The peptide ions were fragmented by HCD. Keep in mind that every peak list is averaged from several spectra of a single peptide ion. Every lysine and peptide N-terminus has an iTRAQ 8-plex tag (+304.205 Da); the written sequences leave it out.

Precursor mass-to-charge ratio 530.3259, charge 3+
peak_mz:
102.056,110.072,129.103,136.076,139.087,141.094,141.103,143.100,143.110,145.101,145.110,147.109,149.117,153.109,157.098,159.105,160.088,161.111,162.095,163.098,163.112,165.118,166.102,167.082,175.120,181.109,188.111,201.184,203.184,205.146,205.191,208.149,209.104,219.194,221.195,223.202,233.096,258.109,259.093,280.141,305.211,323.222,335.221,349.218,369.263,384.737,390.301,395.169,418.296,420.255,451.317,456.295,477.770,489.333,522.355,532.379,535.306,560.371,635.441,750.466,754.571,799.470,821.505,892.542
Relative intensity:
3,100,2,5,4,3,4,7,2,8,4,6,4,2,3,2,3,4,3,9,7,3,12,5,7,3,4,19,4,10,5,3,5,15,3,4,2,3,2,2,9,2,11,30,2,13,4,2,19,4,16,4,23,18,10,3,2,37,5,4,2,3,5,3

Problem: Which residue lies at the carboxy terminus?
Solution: That is lysine (K).

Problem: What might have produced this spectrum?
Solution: IAAHAADLAK
Assignment confidence: secure, 99%

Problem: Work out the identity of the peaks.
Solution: H immonium = 110.072; int AH-CO = 181.109; int AH = 209.104; int AAD = 258.109; int AAH = 280.141; cleaved tag = 305.211; b4++ = 349.218; b5++ = 384.737; a1+ = 390.301; int HAAD = 395.169; b1+ = 418.296; b6++ = 420.255; y1+ = 451.317; b7++ = 477.770; b2+ = 489.333; y2+ = 522.355; a3+ = 532.379; b3+ = 560.371; y3+ = 635.441; y4+ = 750.466; y5+ = 821.505; y6+ = 892.542

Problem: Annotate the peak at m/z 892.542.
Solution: The ion observed at m/z 892.542 is y6+. It represents the last 6 residues (AADLAK), charge 1+.

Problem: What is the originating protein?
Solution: Phosphomethylpyrimidine synthase (thiC, P30136), residues 519 to 528.

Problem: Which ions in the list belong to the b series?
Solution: b1, b2, b3, b4, b5, b6 and b7.

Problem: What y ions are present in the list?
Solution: y1, y2, y3, y4, y5 and y6.